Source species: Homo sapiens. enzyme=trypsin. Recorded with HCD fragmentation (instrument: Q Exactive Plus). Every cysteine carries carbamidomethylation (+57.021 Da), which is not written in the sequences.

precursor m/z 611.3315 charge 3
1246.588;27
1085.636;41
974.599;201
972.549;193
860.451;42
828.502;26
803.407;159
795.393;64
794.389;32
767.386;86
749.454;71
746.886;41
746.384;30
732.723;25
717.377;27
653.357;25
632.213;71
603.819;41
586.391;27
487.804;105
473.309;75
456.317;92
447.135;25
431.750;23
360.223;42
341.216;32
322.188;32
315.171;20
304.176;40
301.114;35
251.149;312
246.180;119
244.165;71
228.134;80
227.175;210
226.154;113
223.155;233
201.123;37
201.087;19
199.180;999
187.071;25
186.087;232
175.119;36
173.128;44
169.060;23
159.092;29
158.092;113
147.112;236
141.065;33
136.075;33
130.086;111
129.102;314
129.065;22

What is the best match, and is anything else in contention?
{"IINADSEDPKYIINVK": "99%"}

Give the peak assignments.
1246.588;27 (b11)
1085.636;41 (none)
974.599;201 (y8)
972.549;193 (none)
860.451;42 (none)
828.502;26 (none)
803.407;159 (y14^2)
795.393;64 (none)
794.389;32 (none)
767.386;86 (none)
749.454;71 (y6)
746.886;41 (y13^2 13C)
746.384;30 (y13^2)
732.723;25 (none)
717.377;27 (none)
653.357;25 (y11^2)
632.213;71 (none)
603.819;41 (none)
586.391;27 (y5)
487.804;105 (y8^2)
473.309;75 (y4)
456.317;92 (none)
447.135;25 (internal DSED)
431.750;23 (none)
360.223;42 (y3)
341.216;32 (b3)
322.188;32 (none)
315.171;20 (none)
304.176;40 (none)
301.114;35 (internal NAD)
251.149;312 (none)
246.180;119 (y2)
244.165;71 (none)
228.134;80 (internal IN)
227.175;210 (b2)
226.154;113 (internal PK)
223.155;233 (none)
201.123;37 (none)
201.087;19 (none)
199.180;999 (a2)
187.071;25 (internal AD)
186.087;232 (internal NA)
175.119;36 (none)
173.128;44 (none)
169.060;23 (none)
159.092;29 (none)
158.092;113 (internal NA-CO)
147.112;236 (y1)
141.065;33 (none)
136.075;33 (immonium Y)
130.086;111 (y1-NH3)
129.102;314 (y1-H2O)
129.065;22 (none)

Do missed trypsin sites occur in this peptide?
The number of missed sites is 1: after K10.

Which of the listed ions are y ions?
y1, y2, y3, y4, y5, y6, y8, y11, y13 and y14.

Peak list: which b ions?
b2, b3 and b11.